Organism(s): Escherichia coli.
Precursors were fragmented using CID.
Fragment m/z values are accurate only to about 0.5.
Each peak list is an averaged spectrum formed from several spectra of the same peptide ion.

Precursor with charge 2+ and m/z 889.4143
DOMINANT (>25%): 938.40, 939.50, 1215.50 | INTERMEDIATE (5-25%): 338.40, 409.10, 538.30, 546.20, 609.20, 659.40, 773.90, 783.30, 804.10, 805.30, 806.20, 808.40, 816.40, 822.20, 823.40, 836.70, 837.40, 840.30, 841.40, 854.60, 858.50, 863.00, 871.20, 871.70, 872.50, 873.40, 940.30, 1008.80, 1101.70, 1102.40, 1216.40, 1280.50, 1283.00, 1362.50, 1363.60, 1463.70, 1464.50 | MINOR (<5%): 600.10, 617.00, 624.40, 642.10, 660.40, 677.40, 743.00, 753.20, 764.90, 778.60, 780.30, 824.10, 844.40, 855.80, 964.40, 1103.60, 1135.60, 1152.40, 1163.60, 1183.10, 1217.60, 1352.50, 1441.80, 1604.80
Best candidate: VNTTFNYPTMAEAYR
Est. probability: 0.99
Backbone bonds with an ion: 8 of 14; Organism: Escherichia coli
Interpreted peaks: y(3) (409.10), y(4) (538.30), y(5) (609.20), y(8) (938.40), y(9) (1101.70), y(10) (1215.50), y(11) (1362.50), y(12) (1463.70), b(6) (677.40), b(7) (840.30), y(13)-H2O 2+ (773.90), b(5)-NH3 (546.20), b(6)-H2O (659.40), b(7)-H2O (822.20), b(10)-NH3 (1152.40), b(12)-NH3 (1352.50), b(7)-NH3 or y(7)-H2O (823.40), y(8) M+1 (939.50), y(10) M+1 (1216.40), y(11) M+1 (1363.60), y(12) M+1 (1464.50)